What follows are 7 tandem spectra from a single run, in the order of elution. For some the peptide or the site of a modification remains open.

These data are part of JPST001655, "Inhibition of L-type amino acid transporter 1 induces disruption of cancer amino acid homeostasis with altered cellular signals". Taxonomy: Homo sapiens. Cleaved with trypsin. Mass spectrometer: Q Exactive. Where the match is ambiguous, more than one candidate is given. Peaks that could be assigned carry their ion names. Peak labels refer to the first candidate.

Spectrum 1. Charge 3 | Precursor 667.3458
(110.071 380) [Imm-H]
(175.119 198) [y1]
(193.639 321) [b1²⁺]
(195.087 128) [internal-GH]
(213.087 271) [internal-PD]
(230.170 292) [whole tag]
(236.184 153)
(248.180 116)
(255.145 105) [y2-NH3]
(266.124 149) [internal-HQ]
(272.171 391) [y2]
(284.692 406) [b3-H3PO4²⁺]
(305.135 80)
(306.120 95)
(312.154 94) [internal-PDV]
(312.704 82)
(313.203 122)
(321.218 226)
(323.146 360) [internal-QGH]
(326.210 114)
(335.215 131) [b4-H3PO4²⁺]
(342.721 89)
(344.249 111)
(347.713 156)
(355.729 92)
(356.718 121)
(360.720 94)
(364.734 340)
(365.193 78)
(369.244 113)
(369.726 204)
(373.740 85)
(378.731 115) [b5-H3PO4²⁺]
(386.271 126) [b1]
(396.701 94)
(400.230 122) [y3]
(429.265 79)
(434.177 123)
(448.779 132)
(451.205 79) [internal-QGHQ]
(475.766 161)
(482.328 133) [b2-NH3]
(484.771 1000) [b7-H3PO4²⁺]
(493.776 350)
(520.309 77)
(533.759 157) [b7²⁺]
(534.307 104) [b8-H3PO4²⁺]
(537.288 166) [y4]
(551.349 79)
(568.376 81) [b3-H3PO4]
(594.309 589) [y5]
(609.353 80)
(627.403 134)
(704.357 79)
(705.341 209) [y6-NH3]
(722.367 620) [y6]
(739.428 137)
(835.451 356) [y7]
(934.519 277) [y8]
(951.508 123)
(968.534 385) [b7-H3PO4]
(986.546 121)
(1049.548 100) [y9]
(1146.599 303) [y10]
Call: [+229.1629]-RLS[+79.9663]TSPDVIQGHQPR [95%]
PTMs: a TMT 6/10/11-plex tag on the N-terminus and phosphorylation on S3 | Mass error: -2.4 ppm | Explained intensity: 66% | Protein: Ubiquitin-conjugating enzyme E2 J1 (UBE2J1, Q9Y385) | Precursor neutral mass: 1999.016 Da

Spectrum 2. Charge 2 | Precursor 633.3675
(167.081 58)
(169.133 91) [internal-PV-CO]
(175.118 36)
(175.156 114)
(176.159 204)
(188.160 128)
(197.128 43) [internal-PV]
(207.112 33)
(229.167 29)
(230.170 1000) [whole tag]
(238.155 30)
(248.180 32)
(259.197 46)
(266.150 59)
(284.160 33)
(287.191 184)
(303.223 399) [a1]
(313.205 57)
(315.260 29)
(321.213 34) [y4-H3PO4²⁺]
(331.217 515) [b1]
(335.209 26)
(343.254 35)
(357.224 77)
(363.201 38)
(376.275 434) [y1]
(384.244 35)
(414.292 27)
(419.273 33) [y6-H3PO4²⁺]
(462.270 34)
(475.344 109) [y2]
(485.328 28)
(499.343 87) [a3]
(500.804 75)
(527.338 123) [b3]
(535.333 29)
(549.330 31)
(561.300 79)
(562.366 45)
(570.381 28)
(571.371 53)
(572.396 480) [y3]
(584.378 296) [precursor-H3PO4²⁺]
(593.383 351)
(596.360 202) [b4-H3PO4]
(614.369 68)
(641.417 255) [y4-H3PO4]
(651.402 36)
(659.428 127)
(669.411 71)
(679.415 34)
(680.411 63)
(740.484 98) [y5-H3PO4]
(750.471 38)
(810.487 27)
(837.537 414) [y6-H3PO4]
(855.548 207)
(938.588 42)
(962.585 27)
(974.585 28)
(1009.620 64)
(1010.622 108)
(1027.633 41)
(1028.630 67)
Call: [+229.1629]-TPVS[+79.9663]PVK[+229.1629] [99%]
PTMs: a TMT 6/10/11-plex tag on the N-terminus, phosphorylation on S4 and a TMT 6/10/11-plex tag on K7 | Mass error: +0.5 ppm | Explained intensity: 60% | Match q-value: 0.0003 | Precursor neutral mass: 1264.720 Da

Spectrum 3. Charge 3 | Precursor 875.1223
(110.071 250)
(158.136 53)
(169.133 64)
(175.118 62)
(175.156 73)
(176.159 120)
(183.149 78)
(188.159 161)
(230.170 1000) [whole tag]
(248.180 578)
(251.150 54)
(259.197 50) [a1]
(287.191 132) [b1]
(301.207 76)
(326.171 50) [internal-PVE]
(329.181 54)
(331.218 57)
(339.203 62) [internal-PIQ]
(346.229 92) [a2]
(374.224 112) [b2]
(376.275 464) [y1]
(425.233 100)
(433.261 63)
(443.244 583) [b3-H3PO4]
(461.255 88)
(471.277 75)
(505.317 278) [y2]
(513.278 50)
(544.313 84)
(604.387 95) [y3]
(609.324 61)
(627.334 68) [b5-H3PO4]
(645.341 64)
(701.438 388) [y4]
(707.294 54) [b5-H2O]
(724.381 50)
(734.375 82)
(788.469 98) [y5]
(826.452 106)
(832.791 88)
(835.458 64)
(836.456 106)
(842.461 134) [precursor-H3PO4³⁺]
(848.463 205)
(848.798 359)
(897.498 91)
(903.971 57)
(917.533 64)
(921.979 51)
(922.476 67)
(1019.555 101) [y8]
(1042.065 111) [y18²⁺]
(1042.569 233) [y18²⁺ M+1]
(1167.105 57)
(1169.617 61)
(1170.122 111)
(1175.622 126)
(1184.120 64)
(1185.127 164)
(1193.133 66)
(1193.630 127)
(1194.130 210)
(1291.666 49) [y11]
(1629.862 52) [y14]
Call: [+229.1629]-GSS[+79.9663]PSIRPIQGSQGSSSPVEK[+229.1629] [55%]; or [+229.1629]-GSSPSIRPIQGS[+79.9663]QGSSSPVEK[+229.1629] [25%]; or [+229.1629]-GSSPS[+79.9663]IRPIQGSQGSSSPVEK[+229.1629] [10%]
The site of the modification is ambiguous.
Protein: Ubiquitin carboxyl-terminal hydrolase BAP1 (BAP1, Q92560) | Precursor neutral mass: 2622.345 Da

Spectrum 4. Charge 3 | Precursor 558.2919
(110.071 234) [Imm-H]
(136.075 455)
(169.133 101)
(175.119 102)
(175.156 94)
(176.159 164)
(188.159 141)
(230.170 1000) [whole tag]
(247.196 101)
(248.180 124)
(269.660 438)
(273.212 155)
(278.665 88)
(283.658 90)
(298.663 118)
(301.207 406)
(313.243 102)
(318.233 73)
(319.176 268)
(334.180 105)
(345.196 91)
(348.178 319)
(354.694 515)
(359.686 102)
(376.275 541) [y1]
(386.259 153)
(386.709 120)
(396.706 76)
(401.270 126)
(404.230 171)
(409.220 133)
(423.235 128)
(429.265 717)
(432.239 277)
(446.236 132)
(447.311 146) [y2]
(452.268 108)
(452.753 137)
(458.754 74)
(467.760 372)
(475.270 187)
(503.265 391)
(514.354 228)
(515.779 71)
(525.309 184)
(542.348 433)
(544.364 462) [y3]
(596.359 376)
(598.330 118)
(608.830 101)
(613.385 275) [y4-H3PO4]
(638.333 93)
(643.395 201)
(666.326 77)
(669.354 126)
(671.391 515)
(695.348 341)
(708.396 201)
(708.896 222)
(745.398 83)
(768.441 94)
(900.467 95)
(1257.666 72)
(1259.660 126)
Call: [+229.1629]-VHFHPDS[+79.9663]PAK[+229.1629] [15%]; or [+229.1629]-SNSTETLS[+79.9663]PAK[+229.1629] [15%]; or [+229.1629]-SNS[+79.9663]TETLSPAK[+229.1629] [10%]; or [+229.1629]-SNSTET[+79.9663]LSPAK[+229.1629] [5%]
Precursor neutral mass: 1671.854 Da

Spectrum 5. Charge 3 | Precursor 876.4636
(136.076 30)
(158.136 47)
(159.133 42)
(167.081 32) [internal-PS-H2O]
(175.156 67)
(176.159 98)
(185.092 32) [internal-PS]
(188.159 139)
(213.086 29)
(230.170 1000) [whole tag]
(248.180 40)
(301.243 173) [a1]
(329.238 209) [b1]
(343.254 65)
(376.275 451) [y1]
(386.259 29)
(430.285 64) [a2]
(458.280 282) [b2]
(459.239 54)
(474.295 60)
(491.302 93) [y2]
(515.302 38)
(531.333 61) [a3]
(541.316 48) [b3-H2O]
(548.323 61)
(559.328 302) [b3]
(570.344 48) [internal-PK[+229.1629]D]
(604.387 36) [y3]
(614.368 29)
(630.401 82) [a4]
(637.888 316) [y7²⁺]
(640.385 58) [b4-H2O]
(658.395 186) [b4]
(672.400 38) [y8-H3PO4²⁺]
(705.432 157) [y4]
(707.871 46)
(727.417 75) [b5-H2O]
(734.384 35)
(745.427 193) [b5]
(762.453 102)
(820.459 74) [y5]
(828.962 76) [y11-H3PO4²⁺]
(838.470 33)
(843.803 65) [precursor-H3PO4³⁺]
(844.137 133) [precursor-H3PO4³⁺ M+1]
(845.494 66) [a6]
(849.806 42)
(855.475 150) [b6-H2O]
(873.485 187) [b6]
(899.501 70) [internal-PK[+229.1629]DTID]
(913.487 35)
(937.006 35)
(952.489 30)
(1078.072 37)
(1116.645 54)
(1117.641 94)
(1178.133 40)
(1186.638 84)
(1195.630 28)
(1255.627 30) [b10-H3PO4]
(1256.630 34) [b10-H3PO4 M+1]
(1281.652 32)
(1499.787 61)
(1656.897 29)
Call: [+229.1629]-VETVSQPSES[+79.9663]PK[+229.1629]DTIDK[+229.1629] [98%]
PTMs: a TMT 6/10/11-plex tag on the N-terminus, phosphorylation on S10, a TMT 6/10/11-plex tag on K12 and a TMT 6/10/11-plex tag on K17 | Mass error: -0.8 ppm | Explained intensity: 75% | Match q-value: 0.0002 | Protein: Protein SCAF11 (SCAF11, Q99590) | Precursor neutral mass: 2626.369 Da

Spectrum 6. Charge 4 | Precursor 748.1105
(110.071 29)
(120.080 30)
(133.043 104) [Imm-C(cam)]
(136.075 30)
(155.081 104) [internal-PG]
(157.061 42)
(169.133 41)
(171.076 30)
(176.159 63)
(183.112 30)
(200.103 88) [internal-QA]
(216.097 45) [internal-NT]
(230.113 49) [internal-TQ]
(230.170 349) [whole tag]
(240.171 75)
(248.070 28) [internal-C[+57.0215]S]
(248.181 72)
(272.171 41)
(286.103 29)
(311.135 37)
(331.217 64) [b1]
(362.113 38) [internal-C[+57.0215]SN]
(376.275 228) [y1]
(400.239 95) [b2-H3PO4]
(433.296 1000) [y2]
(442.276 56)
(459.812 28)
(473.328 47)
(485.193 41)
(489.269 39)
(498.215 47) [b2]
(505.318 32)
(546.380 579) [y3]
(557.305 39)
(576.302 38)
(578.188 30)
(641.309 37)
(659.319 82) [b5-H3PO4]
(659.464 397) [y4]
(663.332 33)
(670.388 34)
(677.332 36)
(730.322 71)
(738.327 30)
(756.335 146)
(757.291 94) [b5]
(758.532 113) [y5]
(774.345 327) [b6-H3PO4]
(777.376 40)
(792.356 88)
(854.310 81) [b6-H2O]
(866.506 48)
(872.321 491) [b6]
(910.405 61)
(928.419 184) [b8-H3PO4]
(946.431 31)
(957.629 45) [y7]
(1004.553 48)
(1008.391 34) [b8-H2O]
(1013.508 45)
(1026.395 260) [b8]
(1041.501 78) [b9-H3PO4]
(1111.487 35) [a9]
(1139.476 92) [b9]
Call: [+229.1629]-TS[+79.9663]GSDDPGIC[+57.0215]SNTDSTQAQVLLGK[+229.1629] [80%]; or [+229.1629]-TSGS[+79.9663]DDPGIC[+57.0215]SNTDSTQAQVLLGK[+229.1629] [15%]
The site of the modification is ambiguous.
Protein: EH domain-binding protein 1 (EHBP1, Q8NDI1) | Precursor neutral mass: 2988.413 Da

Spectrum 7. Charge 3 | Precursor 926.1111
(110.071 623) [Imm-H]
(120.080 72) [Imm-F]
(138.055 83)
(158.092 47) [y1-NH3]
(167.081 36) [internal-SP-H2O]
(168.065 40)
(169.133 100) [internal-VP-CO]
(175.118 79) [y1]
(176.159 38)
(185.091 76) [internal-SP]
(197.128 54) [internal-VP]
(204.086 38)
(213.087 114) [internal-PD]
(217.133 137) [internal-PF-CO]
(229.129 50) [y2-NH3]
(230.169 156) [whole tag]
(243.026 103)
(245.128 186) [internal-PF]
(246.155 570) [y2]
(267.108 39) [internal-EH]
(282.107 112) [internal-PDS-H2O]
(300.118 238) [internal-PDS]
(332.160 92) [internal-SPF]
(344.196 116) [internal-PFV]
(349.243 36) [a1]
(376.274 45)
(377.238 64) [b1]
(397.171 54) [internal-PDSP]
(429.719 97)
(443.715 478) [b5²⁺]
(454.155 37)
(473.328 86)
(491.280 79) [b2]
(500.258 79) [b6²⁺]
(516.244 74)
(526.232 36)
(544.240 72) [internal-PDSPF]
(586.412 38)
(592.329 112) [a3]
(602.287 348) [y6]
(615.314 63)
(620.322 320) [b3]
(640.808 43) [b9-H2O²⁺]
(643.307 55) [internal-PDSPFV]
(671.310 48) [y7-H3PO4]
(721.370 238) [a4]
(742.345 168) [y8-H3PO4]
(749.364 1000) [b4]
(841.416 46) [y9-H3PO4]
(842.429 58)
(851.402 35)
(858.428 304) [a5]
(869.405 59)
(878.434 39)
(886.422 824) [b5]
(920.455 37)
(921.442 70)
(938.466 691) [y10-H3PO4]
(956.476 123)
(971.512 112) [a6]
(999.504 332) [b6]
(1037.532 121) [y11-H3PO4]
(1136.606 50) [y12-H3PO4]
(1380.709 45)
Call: [+229.1629]-FNEEHIPDSPFVVPVAS[+79.9663]PSGDAR [99%]
PTMs: a TMT 6/10/11-plex tag on the N-terminus and phosphorylation on S17 | Mass error: +0.2 ppm | Explained intensity: 87% | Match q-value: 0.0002 | Protein: Filamin-A (FLNA, P21333) | Precursor neutral mass: 2775.311 Da